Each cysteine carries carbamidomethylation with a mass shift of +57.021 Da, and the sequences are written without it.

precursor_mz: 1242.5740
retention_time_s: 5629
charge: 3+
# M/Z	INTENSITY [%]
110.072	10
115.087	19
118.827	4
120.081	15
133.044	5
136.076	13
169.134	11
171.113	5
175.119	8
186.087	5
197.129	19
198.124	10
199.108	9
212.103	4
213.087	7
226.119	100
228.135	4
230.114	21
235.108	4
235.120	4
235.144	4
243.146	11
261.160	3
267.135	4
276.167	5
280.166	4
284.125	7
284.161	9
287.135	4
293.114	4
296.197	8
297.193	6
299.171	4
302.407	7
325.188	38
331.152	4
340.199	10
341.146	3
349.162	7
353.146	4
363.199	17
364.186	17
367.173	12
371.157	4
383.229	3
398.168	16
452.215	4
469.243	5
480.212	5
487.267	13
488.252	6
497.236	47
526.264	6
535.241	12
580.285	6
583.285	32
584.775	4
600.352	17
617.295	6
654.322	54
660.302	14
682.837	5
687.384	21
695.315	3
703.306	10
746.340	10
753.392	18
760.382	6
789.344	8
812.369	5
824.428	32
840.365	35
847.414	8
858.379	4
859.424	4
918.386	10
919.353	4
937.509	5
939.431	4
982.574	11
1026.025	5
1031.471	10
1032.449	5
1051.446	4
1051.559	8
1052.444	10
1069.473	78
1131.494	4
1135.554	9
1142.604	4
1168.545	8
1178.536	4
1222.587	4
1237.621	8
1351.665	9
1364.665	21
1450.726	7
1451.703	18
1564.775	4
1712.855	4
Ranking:
1. GDPQVYEELFSYSCPK(gg)FLSPVVPNYDNVHPN (prob. 90%)
Error: -3.8 ppm
Backbone bonds with an ion: 18 of 30
Protein: Eukaryotic translation initiation factor 3 subunit L (EIF3L, Q9Y262)
Residues: 404-434
Neutral mass: 3724.700 Da
Cleavage: one end was not made by the enzyme
Order not shown by the fragments: G1-Q4, S11-C14, P15-F17, P20-V21, P23-N24, N27-V28, P30-N31
Fragment assignments:
mz,ion
230.114,y2
367.173,y3
580.285,y5
695.315,y6
858.379,y7
1069.473,y9
535.241,y9^2
1168.545,y10
584.775,y10^2
1364.665,y12
682.837,y12^2
1451.703,y13
1564.775,y14
1026.025,y17^2
398.168,b4
497.236,b5
660.302,b6
789.344,b7
918.386,b8
1031.471,b9
1178.536,b10
212.103,y2-18
213.087,y2-17
349.162,y3-18
840.365,y7-18
1052.444,y9-17
480.212,b5-17
469.243,a5
284.161,SPV internal
296.197,PVV internal
325.188,PQV internal
341.146,DPQ internal
383.229,SPVV internal
487.267,PK(gg)F internal
488.252,PQVY internal
600.352,PK(gg)FL internal
617.295,PQVYE internal
687.384,PK(gg)FLS internal
703.306,PNYDNV internal
746.340,PQVYEE internal
110.072,imm H
120.081,imm F
133.044,imm C(cam)
136.076,imm Y

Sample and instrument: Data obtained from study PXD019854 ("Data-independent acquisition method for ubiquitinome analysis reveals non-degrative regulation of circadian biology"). Sample from Homo sapiens. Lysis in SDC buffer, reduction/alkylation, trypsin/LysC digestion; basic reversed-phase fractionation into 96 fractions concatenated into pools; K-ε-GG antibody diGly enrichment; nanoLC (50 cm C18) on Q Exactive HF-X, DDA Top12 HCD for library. Recorded for this sample: strain: U2OS; material: cells; treatment: MG132 (proteasome inhibitor); dose: 10 µM; time: 4 h; medium: DMEM with 10% fetal bovine serum; extract: diGly (K-ε-GG) antibody enrichment; fraction: pool P1. The peptides come from proteins digested with trypsin. Precursor fragmentation: HCD.